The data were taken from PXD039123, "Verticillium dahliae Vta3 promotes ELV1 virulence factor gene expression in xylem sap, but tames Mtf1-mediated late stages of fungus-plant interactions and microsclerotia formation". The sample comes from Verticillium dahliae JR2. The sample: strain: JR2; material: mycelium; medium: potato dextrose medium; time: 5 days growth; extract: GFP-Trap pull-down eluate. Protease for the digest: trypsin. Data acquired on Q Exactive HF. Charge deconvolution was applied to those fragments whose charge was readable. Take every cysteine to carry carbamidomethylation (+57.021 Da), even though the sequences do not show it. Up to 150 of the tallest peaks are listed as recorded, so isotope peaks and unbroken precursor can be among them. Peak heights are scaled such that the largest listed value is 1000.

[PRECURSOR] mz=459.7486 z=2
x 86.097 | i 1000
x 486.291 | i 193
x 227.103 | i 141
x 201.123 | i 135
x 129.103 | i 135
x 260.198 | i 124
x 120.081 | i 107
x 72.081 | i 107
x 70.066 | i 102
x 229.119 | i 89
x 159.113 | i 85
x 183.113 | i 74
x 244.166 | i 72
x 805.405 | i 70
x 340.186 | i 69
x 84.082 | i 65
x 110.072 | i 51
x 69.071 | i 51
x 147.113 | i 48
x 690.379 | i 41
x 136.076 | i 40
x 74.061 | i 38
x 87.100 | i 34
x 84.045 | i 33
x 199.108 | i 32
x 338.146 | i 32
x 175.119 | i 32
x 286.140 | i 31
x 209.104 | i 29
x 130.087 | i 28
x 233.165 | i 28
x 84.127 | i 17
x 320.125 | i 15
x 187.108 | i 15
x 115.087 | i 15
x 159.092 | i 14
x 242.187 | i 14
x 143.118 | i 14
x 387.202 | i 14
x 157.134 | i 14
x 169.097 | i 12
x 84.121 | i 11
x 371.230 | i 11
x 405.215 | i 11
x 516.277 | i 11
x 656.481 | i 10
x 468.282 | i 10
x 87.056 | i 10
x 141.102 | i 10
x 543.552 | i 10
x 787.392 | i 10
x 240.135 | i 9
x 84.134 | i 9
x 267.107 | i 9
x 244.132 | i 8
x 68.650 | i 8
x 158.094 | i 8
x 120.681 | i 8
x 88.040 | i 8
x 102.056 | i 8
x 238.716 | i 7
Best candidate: IDGFPELK
Chance of being right: 99%
Other contenders: none close
Mods: none; Monoisotopic mass: 917.4858 Da; Precursor error: -3.5 ppm; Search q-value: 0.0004; Order not fixed by the main ion series: P5-E6
Marked peaks: 147.113 y1; 260.198 y2; 486.291 y4; 690.379 y6; 805.405 y7; 229.119 b2; 286.140 b3; 129.103 y1-H2O; 130.087 y1-NH3; 242.187 y2-H2O; 371.230 y3-H2O; 468.282 y4-H2O; 787.392 y7-H2O; 201.123 a2; 199.108 int(PE-CO); 227.103 int(PE); 320.125 int(DGF); 340.186 int(PEL); 70.066 immonium P; 84.045 immonium E-H2O; 84.082 immonium K-NH3; 86.097 immonium L/I; 88.040 immonium D; 102.056 immonium E; 120.081 immonium F; 87.100 immonium L/I isotope